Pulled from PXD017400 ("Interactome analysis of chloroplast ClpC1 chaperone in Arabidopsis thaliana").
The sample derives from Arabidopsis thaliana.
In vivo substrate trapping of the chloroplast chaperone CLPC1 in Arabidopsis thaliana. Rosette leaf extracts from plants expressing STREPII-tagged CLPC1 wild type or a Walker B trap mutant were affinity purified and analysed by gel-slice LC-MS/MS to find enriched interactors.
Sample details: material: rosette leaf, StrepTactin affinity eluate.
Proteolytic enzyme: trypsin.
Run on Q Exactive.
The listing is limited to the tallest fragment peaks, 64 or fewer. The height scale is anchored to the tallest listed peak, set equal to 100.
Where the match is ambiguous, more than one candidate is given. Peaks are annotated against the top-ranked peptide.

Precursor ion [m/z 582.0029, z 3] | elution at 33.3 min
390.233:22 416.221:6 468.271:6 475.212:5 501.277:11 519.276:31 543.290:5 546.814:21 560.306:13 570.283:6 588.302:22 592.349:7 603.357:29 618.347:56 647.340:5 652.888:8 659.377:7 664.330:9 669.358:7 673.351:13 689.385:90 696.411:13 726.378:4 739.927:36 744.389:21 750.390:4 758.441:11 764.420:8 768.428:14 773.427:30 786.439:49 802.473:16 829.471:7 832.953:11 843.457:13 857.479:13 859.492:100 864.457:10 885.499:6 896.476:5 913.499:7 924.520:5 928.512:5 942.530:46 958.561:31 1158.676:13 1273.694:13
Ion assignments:
- y4, 390.233
- y5 +E, 519.276
- y6 +V, 618.347
- y7 +A, 689.385
- y8 +L, 802.473
- y9 +G, 859.492
- y10 +V, 958.561
- y12 +SL, 1158.676
- y13 +D, 1273.694
- y16++ +SGK, 773.427
- b7, 673.351
- b8 +L, 786.439
- b9 +V, 885.499
- b10 +G, 942.530
- y16-H2O++, 764.420
- b8-H2O, 768.428
- b10-H2O, 924.520
- b14-NH3++, 669.358
- b16-H2O++, 739.927
- a8, 758.441
Call: VVSGKDSLVGLAVEAATK (prob. 99%)
Elemental formula: C76H134N20O26
Calculated monoisotopic mass: 1742.9778 Da
Error: +5.2 ppm
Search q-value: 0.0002
Measured neutral mass: 1742.987 Da
Order not fixed by the main ion series: S3-K5, A15-K18